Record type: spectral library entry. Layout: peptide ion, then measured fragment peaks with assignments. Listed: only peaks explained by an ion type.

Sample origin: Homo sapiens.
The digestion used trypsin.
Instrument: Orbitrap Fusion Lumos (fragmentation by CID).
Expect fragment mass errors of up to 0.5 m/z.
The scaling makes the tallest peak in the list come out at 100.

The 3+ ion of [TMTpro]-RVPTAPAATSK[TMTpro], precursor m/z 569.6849
mz 415.35 abund 19 b5 2+, mz 439.80 abund 18 y6 2+, mz 451.35 abund 30 y1,
mz 499.39 abund 32 b7 2+, mz 534.84 abund 57 b8 2+, mz 538.35 abund 69 y2,
mz 563.79 abund 100 p-H2O 3+, mz 585.37 abund 35 b9 2+, mz 639.42 abund 48 y3,
mz 710.45 abund 29 y4, mz 812.50 abund 14 b5-NH3, mz 829.52 abund 21 b5,
mz 878.55 abund 18 y6
Reliability: secure

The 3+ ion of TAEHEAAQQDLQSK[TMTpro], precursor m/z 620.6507
mz 333.77 abund 12 y3 2+, mz 451.37 abund 52 y1, mz 511.78 abund 10 y6 2+,
mz 538.40 abund 100 y2, mz 541.31 abund 24 b10 2+, mz 575.88 abund 7 y7 2+,
mz 597.81 abund 52 b11 2+, mz 611.80 abund 11 y8 2+, mz 614.90 abund 12 p-H2O 3+,
mz 652.79 abund 16 b12-H2O 2+, mz 661.86 abund 54 b12 2+, mz 666.38 abund 29 y3,
mz 667.30 abund 8 y3 iso1, mz 705.37 abund 25 b13 2+, mz 710.41 abund 12 b7,
mz 838.35 abund 11 b8, mz 1081.56 abund 14 b10, mz 1194.57 abund 12 b11
Reliability: secure

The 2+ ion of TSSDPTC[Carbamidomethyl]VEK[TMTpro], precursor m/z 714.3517
mz 391.14 abund 5 b4, mz 451.32 abund 29 y1, mz 452.31 abund 3 y1 iso1,
mz 519.42 abund 100 y6 2+, mz 562.40 abund 5 y2-H2O, mz 576.97 abund 13 y7 2+,
mz 580.41 abund 66 y2, mz 581.40 abund 5 y2 iso1, mz 589.29 abund 5 b6,
mz 620.46 abund 14 y8 2+, mz 679.45 abund 28 y3, mz 705.42 abund 21 p-H2O 2+,
mz 749.31 abund 13 b7, mz 830.37 abund 8 b8-H2O, mz 839.50 abund 15 y4,
mz 848.40 abund 34 b8, mz 849.35 abund 4 b8 iso1, mz 940.51 abund 5 y5,
mz 959.40 abund 4 b9-H2O, mz 977.47 abund 14 b9, mz 978.43 abund 3 b9 iso1,
mz 1037.58 abund 23 y6, mz 1038.59 abund 4 y6 iso1
Reliability: secure